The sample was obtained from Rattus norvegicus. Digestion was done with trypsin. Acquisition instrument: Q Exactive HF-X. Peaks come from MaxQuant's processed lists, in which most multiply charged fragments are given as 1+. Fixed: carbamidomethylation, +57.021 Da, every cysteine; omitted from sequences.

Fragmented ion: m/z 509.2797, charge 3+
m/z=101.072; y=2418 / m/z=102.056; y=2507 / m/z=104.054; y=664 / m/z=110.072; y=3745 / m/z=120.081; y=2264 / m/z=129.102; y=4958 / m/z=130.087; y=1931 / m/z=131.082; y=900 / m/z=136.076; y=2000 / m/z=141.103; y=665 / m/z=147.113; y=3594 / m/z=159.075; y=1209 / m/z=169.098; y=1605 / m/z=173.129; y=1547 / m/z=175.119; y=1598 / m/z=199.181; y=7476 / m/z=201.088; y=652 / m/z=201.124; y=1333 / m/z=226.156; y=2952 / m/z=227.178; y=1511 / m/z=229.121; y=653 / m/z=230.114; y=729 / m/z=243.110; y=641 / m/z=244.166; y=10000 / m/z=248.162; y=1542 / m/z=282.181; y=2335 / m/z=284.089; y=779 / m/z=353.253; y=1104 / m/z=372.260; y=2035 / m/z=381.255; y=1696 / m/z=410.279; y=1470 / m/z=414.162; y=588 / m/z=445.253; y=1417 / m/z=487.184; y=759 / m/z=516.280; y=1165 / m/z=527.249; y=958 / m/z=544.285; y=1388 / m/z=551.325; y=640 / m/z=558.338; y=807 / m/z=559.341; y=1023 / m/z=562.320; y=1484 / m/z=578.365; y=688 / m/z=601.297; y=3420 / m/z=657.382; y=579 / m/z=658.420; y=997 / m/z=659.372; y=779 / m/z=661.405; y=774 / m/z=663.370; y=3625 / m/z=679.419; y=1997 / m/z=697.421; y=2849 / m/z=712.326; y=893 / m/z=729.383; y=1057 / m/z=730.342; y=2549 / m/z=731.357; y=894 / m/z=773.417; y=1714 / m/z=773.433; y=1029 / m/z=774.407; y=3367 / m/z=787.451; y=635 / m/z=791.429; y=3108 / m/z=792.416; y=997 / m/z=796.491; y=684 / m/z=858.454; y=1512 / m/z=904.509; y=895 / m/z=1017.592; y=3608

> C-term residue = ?
K (lysine).

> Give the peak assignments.
147.113: y1
244.166: y2
601.297: y6
730.342: y7
226.156: b2
410.279: b4
697.421: b7
796.491: b8
129.102: y1-H2O
130.087: y1-NH3
527.249: y5-NH3
712.326: y7-H2O
578.365: b6-H2O
679.419: b7-H2O
243.110: int GGQ
282.181: int PAL
101.072: imm Q
102.056: imm E

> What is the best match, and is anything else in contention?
{"KPALVSTVEGGQDPK": "99%"}

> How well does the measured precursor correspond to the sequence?
Using the theoretical m/z of 509.2789, one obtains an error of +1.6 ppm.

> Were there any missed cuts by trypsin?
No missed cleavages.

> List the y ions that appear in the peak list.
y1, y2, y6 and y7.

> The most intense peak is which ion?
At m/z 244.166 the ion is y2, which denotes the last 2 residues (PK), charge 1+.